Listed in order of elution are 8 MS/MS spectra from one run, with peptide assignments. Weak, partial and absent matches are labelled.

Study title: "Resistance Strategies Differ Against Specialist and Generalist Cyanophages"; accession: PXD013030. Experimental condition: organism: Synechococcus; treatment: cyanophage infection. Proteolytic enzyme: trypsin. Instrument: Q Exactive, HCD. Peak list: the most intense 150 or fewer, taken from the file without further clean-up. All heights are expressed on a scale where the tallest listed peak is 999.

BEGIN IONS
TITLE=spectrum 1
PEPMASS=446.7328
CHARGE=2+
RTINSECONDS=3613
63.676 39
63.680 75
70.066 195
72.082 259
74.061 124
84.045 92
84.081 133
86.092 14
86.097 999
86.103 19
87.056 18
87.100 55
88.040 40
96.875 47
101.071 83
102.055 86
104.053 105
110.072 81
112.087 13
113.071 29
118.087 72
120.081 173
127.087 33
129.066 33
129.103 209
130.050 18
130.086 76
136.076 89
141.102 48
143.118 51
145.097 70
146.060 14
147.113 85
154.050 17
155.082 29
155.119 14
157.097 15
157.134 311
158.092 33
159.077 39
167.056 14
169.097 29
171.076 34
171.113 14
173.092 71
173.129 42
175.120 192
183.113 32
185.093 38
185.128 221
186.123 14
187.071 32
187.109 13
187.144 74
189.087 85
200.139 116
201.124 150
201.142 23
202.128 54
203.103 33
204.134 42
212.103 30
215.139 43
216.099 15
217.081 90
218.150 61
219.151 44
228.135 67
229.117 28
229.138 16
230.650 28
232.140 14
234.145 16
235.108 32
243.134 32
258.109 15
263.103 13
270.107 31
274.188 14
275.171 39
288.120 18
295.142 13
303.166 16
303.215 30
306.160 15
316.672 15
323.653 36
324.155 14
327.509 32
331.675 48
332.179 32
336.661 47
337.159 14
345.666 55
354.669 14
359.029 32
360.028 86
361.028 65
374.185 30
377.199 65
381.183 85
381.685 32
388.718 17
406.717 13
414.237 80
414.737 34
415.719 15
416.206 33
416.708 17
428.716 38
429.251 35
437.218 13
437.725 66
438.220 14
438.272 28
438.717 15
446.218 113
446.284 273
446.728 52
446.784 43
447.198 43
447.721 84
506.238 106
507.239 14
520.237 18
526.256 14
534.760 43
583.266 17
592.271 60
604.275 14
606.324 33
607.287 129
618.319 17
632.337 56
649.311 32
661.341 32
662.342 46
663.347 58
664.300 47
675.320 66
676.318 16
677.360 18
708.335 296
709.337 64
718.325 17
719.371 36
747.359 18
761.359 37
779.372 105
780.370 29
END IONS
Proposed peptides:
* LATTEAMR	99%
Modifications: none; Molecular formula: C36H65N11O13S; Monoisotopic mass: 891.4484 Da
Assignments: 74.061 Imm-T, 84.045 Imm-E-H2O, 86.097 Imm-L/I, 87.100 Imm-L/I+i, 102.055 Imm-E, 104.053 Imm-M, 112.087 Imm-R-NH3, 157.134 a2, 158.092 y1-NH3, 175.120 y1, 185.128 b2, 295.142 y5-H2O(2+), 306.160 y2, 345.666 y6-H2O(2+), 354.669 y6(2+), 377.199 y3, 381.183 y7-H2O(2+), 381.685 y7-H2O(2+)+i, 437.725 precursor-H2O(2+), 438.220 precursor-NH3(2+), 438.717 precursor-NH3(2+)+i, 446.728 precursor(2+), 506.238 y4, 507.239 y4+i, 607.287 y5, 708.335 y6, 709.337 y6+i, 761.359 y7-H2O, 779.372 y7, 780.370 y7+i

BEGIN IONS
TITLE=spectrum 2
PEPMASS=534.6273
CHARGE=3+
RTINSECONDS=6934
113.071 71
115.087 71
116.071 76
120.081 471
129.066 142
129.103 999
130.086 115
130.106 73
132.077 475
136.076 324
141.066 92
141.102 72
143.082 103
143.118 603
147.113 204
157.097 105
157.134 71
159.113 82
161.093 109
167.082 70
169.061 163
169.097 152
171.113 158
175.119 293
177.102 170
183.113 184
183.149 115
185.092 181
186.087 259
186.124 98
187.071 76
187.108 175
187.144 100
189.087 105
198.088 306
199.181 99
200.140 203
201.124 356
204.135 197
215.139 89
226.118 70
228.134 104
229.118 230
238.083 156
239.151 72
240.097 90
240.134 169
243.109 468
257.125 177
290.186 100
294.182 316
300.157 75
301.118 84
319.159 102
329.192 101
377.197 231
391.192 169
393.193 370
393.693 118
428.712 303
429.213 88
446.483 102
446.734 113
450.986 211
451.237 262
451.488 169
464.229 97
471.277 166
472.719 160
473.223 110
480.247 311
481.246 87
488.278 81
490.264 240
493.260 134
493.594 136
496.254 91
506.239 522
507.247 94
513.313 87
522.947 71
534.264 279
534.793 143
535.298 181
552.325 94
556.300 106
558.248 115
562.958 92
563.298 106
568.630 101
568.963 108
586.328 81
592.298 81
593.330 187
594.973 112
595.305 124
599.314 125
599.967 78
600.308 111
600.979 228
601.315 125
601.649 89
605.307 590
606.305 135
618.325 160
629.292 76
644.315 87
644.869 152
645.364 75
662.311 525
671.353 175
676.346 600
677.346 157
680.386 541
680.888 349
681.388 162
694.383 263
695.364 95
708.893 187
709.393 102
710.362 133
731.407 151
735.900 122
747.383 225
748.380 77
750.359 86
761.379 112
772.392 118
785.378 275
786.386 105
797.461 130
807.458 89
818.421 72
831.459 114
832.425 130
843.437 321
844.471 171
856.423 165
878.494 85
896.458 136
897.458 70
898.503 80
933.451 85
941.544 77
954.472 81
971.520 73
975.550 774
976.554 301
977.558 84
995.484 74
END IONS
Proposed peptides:
* [Carbamidomethyl]-GQAGQKPALTIGEFK	55%
* GQAGQK[Carbamidomethyl]PALTIGEFK	15%
Assignments, assuming the first: 120.081 Imm-F, 129.103 y1-H2O, 130.086 y1-NH3, 130.106 y1-H2O+i, 147.113 y1, 243.109 b2, 294.182 y2, 480.247 y4, 481.246 y4+i, 488.278 y9(2+), 552.325 y10(2+), 593.330 y5, 644.869 y12(2+), 680.386 y13(2+), 680.888 y13(2+)+i, 681.388 y13(2+)+2i, 694.383 y6, 735.900 y14-NH3(2+), 807.458 y7, 878.494 y8, 975.550 y9, 976.554 y9+i, 977.558 y9+2i

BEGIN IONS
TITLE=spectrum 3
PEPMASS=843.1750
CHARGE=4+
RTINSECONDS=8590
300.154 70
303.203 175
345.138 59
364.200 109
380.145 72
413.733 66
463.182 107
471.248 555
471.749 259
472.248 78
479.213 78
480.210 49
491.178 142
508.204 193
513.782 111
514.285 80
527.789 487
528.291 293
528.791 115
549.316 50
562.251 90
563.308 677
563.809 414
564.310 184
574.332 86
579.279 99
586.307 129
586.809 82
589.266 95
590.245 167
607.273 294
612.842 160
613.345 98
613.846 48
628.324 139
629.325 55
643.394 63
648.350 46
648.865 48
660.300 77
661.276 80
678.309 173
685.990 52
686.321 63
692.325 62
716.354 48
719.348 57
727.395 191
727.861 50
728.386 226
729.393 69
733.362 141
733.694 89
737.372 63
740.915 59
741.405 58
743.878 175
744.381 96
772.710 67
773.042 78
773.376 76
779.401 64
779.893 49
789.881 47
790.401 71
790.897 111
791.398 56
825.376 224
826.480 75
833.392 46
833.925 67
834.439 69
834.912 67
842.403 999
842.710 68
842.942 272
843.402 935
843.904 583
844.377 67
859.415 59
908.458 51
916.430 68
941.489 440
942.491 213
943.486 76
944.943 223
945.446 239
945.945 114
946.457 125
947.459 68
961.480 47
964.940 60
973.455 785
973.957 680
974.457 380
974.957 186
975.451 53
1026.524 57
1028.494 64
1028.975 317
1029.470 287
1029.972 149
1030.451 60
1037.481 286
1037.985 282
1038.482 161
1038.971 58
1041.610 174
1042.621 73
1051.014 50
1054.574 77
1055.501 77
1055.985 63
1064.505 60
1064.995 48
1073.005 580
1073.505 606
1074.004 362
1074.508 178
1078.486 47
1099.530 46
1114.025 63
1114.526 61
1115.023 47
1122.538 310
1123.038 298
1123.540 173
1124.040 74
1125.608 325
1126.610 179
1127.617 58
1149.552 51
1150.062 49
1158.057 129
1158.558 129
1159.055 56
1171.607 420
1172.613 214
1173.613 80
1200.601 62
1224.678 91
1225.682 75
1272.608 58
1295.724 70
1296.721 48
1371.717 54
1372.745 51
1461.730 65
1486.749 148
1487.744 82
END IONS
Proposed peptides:
* M[Oxidation]RPGAVVVDLAVAQGGNC[Carbamidomethyl]ADTVPGQTVDRN[Deamidated]GVK selected as M+1	90%
Modifications: oxidation on M1, carbamidomethylation on C18 and deamidation on N30; Molecular formula: C139H234N44O49S2; Monoisotopic mass: 3367.6613 Da
Assignments: 300.154 int. DLA, 303.203 y3, 364.200 b7(2+), 413.733 b8(2+), 471.248 b9(2+), 471.749 b9(2+)+i, 472.248 int. TVDR, 527.789 b10(2+), 528.291 b10(2+)+i, 528.791 b10(2+)+2i, 563.308 b11(2+), 563.809 b11(2+)+i, 564.310 b11(2+)+2i, 574.332 y5, 586.307 y11(2+), 586.809 y11(2+)+i, 612.842 b12(2+), 613.345 b12(2+)+i, 613.846 b12(2+)+2i, 628.324 b6, 629.325 b6+i, 727.395 b7, 743.878 y14(2+), 744.381 y14(2+)+i, 779.401 y15(2+), 859.415 y16(2+), 916.430 y17(2+), 941.489 b9, 942.491 b9+i, 943.486 b9+2i, 944.943 y18(2+), 945.446 y18(2+)+i, 945.945 y18(2+)+2i, 964.940 y19-NH3(2+), 973.455 y19(2+), 973.957 y19(2+)+i, 974.457 y19(2+)+2i, 974.957 y19(2+)+3i, 1028.975 y20-NH3(2+), 1029.470 y20-NH3(2+)+i, 1029.972 y20-NH3(2+)+2i, 1037.481 y20(2+), 1037.985 y20(2+)+i, 1038.482 y20(2+)+2i, 1054.574 b10, 1073.005 y21(2+), 1073.505 y21(2+)+i, 1074.004 y21(2+)+2i, 1074.508 y21(2+)+3i, 1099.530 b22(2+), 1114.025 y22-NH3(2+), 1114.526 y22-NH3(2+)+i, 1115.023 y22-NH3(2+)+2i, 1122.538 y22(2+), 1123.038 y22(2+)+i, 1123.540 y22(2+)+2i, 1124.040 y22(2+)+3i, 1125.608 b11, 1126.610 b11+i, 1127.617 b11+2i, 1149.552 y23-NH3(2+), 1150.062 y23-NH3(2+)+i, 1158.057 y23(2+), 1158.558 y23(2+)+i, 1159.055 y23(2+)+2i, 1171.607 y11, 1172.613 y11+i, 1173.613 y11+2i, 1224.678 b12, 1225.682 b12+i, 1295.724 b13, 1296.721 b13+i, 1371.717 y13, 1486.749 y14, 1487.744 y14+i

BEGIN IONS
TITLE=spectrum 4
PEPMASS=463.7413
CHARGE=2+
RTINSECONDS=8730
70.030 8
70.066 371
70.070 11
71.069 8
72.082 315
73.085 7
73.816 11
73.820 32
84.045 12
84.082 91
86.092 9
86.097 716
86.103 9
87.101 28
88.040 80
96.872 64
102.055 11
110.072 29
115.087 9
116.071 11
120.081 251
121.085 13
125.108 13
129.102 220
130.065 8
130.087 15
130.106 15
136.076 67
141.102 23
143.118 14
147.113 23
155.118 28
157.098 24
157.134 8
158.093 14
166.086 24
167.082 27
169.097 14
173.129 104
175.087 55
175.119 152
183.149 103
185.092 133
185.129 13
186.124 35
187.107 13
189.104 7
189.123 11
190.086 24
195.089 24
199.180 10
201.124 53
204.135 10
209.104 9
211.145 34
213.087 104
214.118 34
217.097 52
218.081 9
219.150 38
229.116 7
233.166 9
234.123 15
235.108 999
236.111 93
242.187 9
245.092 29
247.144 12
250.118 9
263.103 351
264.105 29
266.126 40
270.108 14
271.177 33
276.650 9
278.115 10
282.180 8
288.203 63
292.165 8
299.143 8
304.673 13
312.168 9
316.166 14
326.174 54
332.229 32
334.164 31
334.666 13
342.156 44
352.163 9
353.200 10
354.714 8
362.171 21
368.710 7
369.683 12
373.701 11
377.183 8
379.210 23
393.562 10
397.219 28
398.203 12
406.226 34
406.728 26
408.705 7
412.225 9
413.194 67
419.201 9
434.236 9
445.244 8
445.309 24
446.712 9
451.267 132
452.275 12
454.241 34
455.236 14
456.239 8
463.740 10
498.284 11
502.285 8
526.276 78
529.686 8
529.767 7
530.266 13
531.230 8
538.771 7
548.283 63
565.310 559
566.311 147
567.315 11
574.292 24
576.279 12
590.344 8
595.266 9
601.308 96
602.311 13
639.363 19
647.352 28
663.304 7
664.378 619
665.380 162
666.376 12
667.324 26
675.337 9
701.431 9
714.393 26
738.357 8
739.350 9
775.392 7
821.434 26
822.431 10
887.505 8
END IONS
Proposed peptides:
* DPLFGHALG	85%
Modifications: none; Molecular formula: C43H63N11O12; Monoisotopic mass: 925.4658 Da
Assignments: 70.066 Imm-P, 71.069 Imm-P+i, 86.097 Imm-L/I, 87.101 Imm-L/I+i, 88.040 a1, 110.072 Imm-H, 120.081 Imm-F, 121.085 Imm-F+i, 185.092 a2, 189.123 y2, 213.087 b2, 266.126 int. GHA, 326.174 b3, 334.164 b6(2+), 334.666 b6(2+)+i, 342.156 int. FGH, 369.683 b7(2+), 379.210 y4-H2O, 397.219 y4, 406.226 y8(2+), 406.728 y8(2+)+i, 413.194 int. FGHA, 454.241 y5, 463.740 precursor(2+), 530.266 b5, 601.308 y6, 602.311 y6+i, 667.324 b6, 714.393 y7, 738.357 b7

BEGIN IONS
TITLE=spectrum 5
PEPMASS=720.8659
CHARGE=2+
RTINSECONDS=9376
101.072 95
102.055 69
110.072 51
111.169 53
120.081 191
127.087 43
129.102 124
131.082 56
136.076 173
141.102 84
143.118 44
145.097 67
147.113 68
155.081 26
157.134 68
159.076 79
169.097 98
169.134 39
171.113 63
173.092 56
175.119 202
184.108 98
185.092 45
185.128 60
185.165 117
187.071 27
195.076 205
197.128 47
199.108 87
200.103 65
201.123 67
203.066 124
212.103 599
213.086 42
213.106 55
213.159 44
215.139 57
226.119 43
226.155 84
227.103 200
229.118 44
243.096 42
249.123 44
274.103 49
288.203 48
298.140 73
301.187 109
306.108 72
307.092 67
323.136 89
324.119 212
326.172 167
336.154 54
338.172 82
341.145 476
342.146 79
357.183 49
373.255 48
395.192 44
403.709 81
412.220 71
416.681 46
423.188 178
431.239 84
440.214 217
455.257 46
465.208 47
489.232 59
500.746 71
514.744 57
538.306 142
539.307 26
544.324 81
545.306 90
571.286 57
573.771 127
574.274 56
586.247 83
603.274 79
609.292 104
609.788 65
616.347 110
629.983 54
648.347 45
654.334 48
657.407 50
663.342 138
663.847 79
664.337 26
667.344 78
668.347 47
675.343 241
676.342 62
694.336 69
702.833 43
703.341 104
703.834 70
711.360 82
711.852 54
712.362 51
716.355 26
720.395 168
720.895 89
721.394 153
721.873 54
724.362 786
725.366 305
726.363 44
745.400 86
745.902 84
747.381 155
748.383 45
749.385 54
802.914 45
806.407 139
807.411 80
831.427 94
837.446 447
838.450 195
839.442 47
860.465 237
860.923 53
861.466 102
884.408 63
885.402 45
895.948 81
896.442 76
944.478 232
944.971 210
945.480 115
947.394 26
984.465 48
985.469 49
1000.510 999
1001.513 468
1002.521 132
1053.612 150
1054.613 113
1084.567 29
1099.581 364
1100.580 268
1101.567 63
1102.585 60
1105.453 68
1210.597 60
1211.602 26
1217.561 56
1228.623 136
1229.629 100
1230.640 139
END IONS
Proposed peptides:
* NPEVYLGEYSLR selected as M+1	99%
Modifications: none; Molecular formula: C65H98N16O21; Monoisotopic mass: 1438.7092 Da
Assignments: 102.055 Imm-E, 136.076 Imm-Y, 143.118 int. LG-CO, 159.076 int. GE-CO, 171.113 int. LG, 175.119 y1, 184.108 a2, 187.071 int. GE, 195.076 b2-NH3, 199.108 int. PE-CO, 201.123 int. SL, 212.103 b2, 213.106 b2+i, 227.103 int. PE, 229.118 int. EV, 288.203 y2, 323.136 b3-H2O, 324.119 b3-NH3, 326.172 int. PEV, 341.145 b3, 342.146 b3+i, 412.220 a4, 423.188 b4-NH3, 440.214 b4, 489.232 int. PEVY, 586.247 b5-NH3, 603.274 b5, 654.334 y11-H2O(2+), 663.342 y11(2+), 663.847 y11(2+)+i, 667.344 y5, 668.347 y5+i, 711.360 precursor-H2O(2+), 711.852 precursor-NH3(2+), 716.355 b6, 724.362 y6, 725.366 y6+i, 726.363 y6+2i, 837.446 y7, 838.450 y7+i, 884.408 b8-H2O, 1000.510 y8, 1001.513 y8+i, 1002.521 y8+2i, 1099.581 y9, 1100.580 y9+i, 1228.623 y10, 1229.629 y10+i, 1230.640 y10+2i

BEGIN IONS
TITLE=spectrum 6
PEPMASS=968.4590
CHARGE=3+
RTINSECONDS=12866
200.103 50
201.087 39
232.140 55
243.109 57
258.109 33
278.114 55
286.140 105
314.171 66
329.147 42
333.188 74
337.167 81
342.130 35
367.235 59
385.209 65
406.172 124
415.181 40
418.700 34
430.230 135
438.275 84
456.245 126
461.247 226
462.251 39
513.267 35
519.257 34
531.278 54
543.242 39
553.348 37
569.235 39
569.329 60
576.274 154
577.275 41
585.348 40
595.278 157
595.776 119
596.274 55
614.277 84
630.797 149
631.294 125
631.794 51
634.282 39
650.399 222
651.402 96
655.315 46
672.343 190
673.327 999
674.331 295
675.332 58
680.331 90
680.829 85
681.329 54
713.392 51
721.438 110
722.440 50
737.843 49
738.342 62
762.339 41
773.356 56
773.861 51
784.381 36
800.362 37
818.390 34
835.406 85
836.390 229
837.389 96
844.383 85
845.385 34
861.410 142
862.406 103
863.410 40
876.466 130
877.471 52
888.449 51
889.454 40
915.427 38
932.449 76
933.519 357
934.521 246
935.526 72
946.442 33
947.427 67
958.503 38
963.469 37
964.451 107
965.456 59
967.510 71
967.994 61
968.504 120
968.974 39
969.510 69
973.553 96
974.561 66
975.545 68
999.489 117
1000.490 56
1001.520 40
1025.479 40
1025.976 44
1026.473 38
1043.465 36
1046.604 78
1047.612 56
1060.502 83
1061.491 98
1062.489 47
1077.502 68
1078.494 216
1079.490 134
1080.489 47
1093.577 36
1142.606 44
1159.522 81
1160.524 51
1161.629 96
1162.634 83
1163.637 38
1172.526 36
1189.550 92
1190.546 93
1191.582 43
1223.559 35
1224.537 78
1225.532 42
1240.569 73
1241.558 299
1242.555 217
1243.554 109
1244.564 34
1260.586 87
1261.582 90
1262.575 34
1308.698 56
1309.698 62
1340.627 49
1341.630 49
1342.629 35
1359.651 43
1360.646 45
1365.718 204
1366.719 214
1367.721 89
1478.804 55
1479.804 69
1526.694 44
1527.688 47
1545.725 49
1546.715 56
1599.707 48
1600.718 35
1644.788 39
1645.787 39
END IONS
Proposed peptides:
* [Delta:H(2)C(2)]-VLQAFQYVQSNPDEVC[Carbamidomethyl]PANWTPGEK	40%
Assignments: 367.235 b3, 430.230 y4, 438.275 b4, 513.267 y5-H2O, 531.278 y5, 585.348 b5, 713.392 b6, 800.362 y14(2+), 876.466 b7, 877.471 b7+i, 958.503 b8-NH3, 975.545 b8, 999.489 y9, 1000.490 y9+i, 1159.522 y10, 1160.524 y10+i, 1224.537 y21-H2O(2+), 1240.569 y11-H2O, 1241.558 y11-NH3, 1242.555 y11-NH3+i, 1243.554 y11-NH3+2i, 1244.564 y11-NH3+3i, 1599.707 y14, 1600.718 y14+i

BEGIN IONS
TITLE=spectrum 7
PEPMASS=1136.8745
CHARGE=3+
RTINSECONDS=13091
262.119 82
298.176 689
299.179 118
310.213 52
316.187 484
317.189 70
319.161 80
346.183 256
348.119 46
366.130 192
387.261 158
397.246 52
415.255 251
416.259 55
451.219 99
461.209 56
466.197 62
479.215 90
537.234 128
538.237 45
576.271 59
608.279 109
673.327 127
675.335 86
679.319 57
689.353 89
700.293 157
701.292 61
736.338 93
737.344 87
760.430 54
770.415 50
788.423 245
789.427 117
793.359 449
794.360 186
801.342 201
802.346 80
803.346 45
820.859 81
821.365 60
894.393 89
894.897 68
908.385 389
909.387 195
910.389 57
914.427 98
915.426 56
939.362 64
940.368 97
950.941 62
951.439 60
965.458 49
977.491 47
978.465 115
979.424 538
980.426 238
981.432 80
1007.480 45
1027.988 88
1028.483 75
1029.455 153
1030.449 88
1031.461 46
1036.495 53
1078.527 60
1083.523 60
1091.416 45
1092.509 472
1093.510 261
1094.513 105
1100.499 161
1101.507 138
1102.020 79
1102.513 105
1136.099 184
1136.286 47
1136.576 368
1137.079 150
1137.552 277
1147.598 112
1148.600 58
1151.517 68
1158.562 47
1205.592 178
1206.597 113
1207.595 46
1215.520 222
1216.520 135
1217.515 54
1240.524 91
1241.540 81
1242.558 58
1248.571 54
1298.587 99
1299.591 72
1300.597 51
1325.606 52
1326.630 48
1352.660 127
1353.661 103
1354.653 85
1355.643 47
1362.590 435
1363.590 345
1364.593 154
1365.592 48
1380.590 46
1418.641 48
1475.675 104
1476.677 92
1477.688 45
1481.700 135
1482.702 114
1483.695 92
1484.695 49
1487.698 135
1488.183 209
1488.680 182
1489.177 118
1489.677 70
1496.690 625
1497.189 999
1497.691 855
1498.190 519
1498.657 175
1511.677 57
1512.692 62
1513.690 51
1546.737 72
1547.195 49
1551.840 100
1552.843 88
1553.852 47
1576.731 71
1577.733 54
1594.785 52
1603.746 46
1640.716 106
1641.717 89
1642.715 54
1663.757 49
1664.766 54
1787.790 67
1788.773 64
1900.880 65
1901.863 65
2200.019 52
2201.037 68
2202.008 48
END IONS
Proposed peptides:
* TTLVPSTSSGNHGDGTAAGTIEFILADGGAFDGNR selected as M+2	98%
Modifications: none; Molecular formula: C144H224N42O54; Monoisotopic mass: 3405.6073 Da
Assignments: 298.176 b3-H2O, 299.179 b3-H2O+i, 310.213 int. LVP, 316.187 b3, 317.189 b3+i, 346.183 y3, 387.261 a4, 397.246 b4-H2O, 415.255 b4, 416.259 b4+i, 461.209 y4, 608.279 y5, 679.319 y6, 736.338 y7, 737.344 y7+i, 793.359 y8, 794.360 y8+i, 908.385 y9, 909.387 y9+i, 910.389 y9+2i, 979.424 y10, 980.426 y10+i, 981.432 y10+2i, 1027.988 b22(2+), 1028.483 b22(2+)+i, 1092.509 y11, 1093.510 y11+i, 1094.513 y11+2i, 1205.592 y12, 1206.597 y12+i, 1207.595 y12+2i, 1352.660 y13, 1353.661 y13+i, 1481.700 y14, 1482.702 y14+i, 1483.695 y14+2i, 1484.695 a16, 1496.690 y31(2+), 1497.189 y31(2+)+i, 1497.691 y31(2+)+2i, 1498.190 y31(2+)+3i, 1512.692 b16, 1513.690 b16+i, 1594.785 y15

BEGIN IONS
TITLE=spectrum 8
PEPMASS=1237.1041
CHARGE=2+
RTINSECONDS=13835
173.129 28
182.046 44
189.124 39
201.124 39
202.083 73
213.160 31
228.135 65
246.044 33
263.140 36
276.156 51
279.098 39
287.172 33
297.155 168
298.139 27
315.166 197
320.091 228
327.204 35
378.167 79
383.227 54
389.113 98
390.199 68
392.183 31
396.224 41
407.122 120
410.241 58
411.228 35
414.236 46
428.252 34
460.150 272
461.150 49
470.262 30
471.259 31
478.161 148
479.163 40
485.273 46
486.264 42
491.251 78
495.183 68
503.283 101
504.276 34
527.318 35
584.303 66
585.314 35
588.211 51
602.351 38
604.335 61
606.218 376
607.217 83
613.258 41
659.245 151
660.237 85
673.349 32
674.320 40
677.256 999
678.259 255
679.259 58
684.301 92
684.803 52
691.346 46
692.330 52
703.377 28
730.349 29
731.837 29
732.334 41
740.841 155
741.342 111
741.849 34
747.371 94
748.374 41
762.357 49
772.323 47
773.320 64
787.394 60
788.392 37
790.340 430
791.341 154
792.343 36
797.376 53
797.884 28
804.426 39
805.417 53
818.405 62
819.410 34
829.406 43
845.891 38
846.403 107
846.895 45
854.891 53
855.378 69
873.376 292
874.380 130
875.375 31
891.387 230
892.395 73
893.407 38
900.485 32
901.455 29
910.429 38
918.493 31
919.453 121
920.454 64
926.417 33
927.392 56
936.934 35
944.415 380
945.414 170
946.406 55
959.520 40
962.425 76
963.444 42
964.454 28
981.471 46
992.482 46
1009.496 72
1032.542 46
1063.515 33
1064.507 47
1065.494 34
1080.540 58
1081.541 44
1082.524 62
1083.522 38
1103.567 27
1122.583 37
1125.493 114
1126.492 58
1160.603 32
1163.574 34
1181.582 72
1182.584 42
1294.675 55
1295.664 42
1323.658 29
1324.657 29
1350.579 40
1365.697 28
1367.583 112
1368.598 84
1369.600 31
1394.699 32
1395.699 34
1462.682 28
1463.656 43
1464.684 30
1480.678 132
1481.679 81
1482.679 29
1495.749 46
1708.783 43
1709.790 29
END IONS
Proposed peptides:
* [Carbamidomethyl]-DM[Oxidation]SAQALTAYNQLLDYVINSLG	90%
Modifications: carbamidomethylation on the N-terminus and oxidation on M2; Molecular formula: C107H169N27O38S; Monoisotopic mass: 2472.1843 Da
Assignments: 173.129 int. SL-CO, 189.124 y2, 201.124 int. SL, 202.083 int. NS, 213.160 int. VI, 228.135 int. IN, 263.140 int. YV, 276.156 y3, 279.098 int. DY, 297.155 int. INS-H2O, 315.166 int. INS, 320.091 b2, 327.204 int. VIN, 378.167 int. DYV, 389.113 b3-H2O, 390.199 y4, 392.183 int. LDY, 407.122 b3, 414.236 int. QALT, 428.252 int. INSL, 460.150 b4-H2O, 461.150 b4-H2O+i, 470.262 int. QLLD, 478.161 b4, 479.163 b4+i, 485.273 y5-H2O, 491.251 int. LDYV, 503.283 y5, 588.211 b5-H2O, 602.351 y6, 606.218 b5, 607.217 b5+i, 613.258 b6-CH4SO, 659.245 b6-H2O, 677.256 b6, 678.259 b6+i, 679.259 b6+2i, 772.323 b7-H2O, 773.320 b7-NH3, 790.340 b7, 791.341 b7+i, 792.343 b7+2i, 873.376 b8-H2O, 874.380 b8-H2O+i, 891.387 b8, 892.395 b8+i, 893.407 b8+2i, 944.415 b9-H2O, 945.414 b9-H2O+i, 962.425 b9, 1125.493 b10, 1126.492 b10+i, 1367.583 b12, 1368.598 b12+i, 1369.600 b12+2i, 1463.656 b13-NH3, 1480.678 b13, 1481.679 b13+i, 1482.679 b13+2i, 1708.783 b15, 1709.790 b15+i